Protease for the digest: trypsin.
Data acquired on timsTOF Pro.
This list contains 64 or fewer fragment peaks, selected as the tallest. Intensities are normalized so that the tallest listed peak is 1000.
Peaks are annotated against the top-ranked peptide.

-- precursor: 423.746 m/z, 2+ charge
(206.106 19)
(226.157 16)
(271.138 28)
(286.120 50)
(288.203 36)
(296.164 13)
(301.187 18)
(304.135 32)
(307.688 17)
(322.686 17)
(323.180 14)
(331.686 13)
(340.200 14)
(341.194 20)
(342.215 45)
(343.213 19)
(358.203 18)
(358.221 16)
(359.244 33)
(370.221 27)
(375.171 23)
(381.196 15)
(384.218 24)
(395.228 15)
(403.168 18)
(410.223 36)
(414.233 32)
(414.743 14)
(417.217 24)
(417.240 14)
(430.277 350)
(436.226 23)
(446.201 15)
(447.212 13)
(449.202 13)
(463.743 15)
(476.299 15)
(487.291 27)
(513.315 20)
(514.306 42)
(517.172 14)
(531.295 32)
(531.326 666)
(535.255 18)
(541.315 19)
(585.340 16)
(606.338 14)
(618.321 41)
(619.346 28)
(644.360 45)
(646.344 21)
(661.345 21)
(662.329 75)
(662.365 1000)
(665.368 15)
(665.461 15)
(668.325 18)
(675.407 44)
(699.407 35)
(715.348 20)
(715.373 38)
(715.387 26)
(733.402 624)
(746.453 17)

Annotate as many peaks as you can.
286.120 int. AMT-H2O; 288.203 y2; 304.135 int. AMT; 331.686 y6²⁺; 342.215 y3-NH3; 358.203 y7-H2O²⁺; 359.244 y3; 375.171 int. AMTA; 414.743 precursor-H2O²⁺; 417.217 b4; 430.277 y4; 513.315 y5-H2O; 531.326 y5; 644.360 y6-H2O; 662.365 y6; 715.387 y7-H2O; 733.402 y7

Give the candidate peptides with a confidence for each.
LAMTAAIR (0.99)

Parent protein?
Class II fructose-1,6-bisphosphate aldolase (FSA04_17950, A0A5C6L0U4), residues 284 to 291.